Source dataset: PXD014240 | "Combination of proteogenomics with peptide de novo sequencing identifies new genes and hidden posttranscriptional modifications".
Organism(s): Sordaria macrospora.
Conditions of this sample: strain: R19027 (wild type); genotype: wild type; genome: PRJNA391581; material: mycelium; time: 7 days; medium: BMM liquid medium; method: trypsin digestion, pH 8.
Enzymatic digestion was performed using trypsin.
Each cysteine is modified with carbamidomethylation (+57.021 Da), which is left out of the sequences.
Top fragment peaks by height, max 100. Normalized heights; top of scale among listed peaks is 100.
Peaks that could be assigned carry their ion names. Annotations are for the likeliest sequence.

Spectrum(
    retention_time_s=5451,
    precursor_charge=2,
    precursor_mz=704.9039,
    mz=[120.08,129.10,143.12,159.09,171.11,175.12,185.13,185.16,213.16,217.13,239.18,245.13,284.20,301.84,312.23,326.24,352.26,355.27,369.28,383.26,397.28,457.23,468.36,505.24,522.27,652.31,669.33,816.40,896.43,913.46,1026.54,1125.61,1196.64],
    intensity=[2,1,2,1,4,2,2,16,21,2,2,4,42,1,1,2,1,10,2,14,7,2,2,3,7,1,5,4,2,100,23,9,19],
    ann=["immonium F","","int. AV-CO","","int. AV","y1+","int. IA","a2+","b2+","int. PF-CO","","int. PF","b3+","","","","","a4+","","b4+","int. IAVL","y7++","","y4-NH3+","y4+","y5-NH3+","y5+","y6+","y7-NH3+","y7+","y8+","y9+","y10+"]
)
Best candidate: VIAVLPFFPYSR [0.99]
Modifications: none
Formula: C71H105N15O15
Matched intensity: 96%
Protein: ribose-phosphate diphosphokinase (SMACR_03966, A0A8S8ZYG5)
Residues: 109-120
Stretches of unproven order: V1-I2, P9-S11